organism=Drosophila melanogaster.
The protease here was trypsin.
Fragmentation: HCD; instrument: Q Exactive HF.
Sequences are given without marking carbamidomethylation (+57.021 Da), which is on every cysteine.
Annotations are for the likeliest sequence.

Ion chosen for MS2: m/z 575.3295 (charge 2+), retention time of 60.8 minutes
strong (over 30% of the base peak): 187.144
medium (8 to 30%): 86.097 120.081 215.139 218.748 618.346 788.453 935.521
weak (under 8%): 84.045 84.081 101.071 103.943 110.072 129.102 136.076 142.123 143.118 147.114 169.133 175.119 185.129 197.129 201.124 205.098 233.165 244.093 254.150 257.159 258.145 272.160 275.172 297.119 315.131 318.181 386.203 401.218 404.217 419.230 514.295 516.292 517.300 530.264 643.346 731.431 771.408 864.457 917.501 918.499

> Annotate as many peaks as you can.
147.11 = y1 | 275.17 = y2 | 404.22 = y3 | 517.30 = y4 | 618.35 = y5 | 731.43 = y6 | 788.45 = y7 | 935.52 = y8 | 215.14 = b2 | 419.23 = b4 | 129.10 = y1-H2O | 257.16 = y2-H2O | 258.15 = y2-NH3 | 386.20 = y3-H2O | 918.50 = y8-NH3 | 516.29 = y9-NH3++ | 197.13 = b2-H2O | 401.22 = b4-H2O | 187.14 = a2 | 205.10 = FG internal | 254.15 = GLT-H2O internal | 272.16 = GLT internal | 318.18 = IFG internal | 84.05 = imm. E-H2O | 84.08 = imm. K-NH3 | 86.10 = imm. L/I | 101.07 = imm. Q | 120.08 = imm. F

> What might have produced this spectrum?
TIFGLTLEQK [99%]

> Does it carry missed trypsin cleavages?
No site was missed.